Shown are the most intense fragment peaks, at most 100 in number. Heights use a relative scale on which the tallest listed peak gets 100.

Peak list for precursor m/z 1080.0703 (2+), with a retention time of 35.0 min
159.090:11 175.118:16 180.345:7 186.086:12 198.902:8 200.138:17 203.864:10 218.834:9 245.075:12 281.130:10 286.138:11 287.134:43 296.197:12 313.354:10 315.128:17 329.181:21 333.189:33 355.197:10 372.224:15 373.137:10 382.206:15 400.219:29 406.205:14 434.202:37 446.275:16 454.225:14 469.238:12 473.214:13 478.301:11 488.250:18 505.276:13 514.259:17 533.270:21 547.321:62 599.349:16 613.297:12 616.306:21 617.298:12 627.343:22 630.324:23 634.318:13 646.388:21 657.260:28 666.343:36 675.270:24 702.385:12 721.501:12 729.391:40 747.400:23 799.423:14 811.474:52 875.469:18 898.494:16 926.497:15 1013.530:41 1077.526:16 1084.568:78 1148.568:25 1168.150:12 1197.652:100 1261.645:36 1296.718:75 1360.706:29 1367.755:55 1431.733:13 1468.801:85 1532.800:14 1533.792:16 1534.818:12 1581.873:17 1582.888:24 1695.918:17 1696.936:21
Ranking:
* AKEANITAVIASDQAVIAM[+15.9949]AR (0.99)
Mods: oxidation on M19; Monoisotopic mass: 2158.1416 Da; Precursor mass error: -7.2 ppm; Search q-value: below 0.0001; Residues the ladder does not order: A1-K2, T7-A8, S12-D13, Q14-I17, A18-A20
Interpreted peaks: y12-CH4SO at 1197.652; y15-CH4SO at 1468.801; y11-CH4SO at 1084.568; y13-CH4SO at 1296.718; y14-CH4SO at 1367.755; y8-CH4SO at 811.474; y10-CH4SO at 1013.530; y12 at 1261.645; y13 at 1360.706; b4 at 400.219; y11 at 1148.568; b6 at 627.343; b3 at 329.181; b17 M+1 at 1696.936; y8 at 875.469; b17 at 1695.918; b2 at 200.138; b5 at 514.259; b9 at 898.494; y15 M+1 at 1533.792; a6 at 599.349; y1 at 175.118; y10 at 1077.526; a4 at 372.224; b4-H2O at 382.206; y9-CH4SO at 926.497; y15 at 1532.800; b8 at 799.423

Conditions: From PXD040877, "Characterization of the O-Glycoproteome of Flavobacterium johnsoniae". In terms of species, the sample is from Flavobacterium johnsoniae UW101. Recorded for this sample: strain: UW101; material: soluble fraction; extract: SDS-PAGE gel bands, trypsin digest. Proteolysis: trypsin. Mass spectrometer used: Orbitrap Fusion Lumos.